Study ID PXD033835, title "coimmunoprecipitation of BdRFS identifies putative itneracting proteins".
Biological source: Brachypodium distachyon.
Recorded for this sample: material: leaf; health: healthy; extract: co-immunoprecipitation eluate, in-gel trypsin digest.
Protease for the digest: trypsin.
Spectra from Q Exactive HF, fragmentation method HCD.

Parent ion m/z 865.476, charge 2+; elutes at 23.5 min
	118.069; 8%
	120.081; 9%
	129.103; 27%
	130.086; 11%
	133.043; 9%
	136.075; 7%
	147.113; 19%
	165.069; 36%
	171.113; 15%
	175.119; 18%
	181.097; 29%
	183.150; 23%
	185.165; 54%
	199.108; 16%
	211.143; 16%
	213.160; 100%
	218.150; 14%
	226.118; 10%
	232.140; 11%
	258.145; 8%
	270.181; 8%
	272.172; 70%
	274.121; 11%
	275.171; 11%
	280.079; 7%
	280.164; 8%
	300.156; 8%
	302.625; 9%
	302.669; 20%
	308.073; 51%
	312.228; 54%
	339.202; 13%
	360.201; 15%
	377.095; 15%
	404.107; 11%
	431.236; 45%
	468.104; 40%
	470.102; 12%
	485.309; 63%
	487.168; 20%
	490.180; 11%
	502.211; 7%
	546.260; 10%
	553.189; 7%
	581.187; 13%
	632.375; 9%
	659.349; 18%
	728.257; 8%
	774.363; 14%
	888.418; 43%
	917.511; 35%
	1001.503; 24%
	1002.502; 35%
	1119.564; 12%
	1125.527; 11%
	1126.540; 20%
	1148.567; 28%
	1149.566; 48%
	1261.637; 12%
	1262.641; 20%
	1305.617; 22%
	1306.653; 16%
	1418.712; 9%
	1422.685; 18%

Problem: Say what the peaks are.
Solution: y1 +K 147.113; y2 +Q 275.171; y4 +PI 485.309; y5 +F 632.375; y8 +PTS 917.511; y10 +SD 1119.564; y12 +GE 1305.617; y13 +I 1418.712; b2 +IV 213.160; b3 +V 312.228; y1-H2O 129.103; y1-NH3 130.086; y2-NH3 258.145; a2 185.165; internal VIG 270.181; internal IGE 300.156; internal PIQ 339.202; F immonium 120.081

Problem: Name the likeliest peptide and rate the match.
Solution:
1. IVVIGESDPTSFPIQK, probability 99%
Likely interfering peptide: M(ox)C(cam)C(cam)LFINDLDAGAGR, charge 2, m/z 864.89; its peaks: y1 175.119; y2 232.140; b2 308.073; y4 360.201; y5 431.236; b3 468.104; y6 546.260; b4 581.187; y7 659.349; b5 728.257; y9 888.418; y10 1001.503; y11 1148.567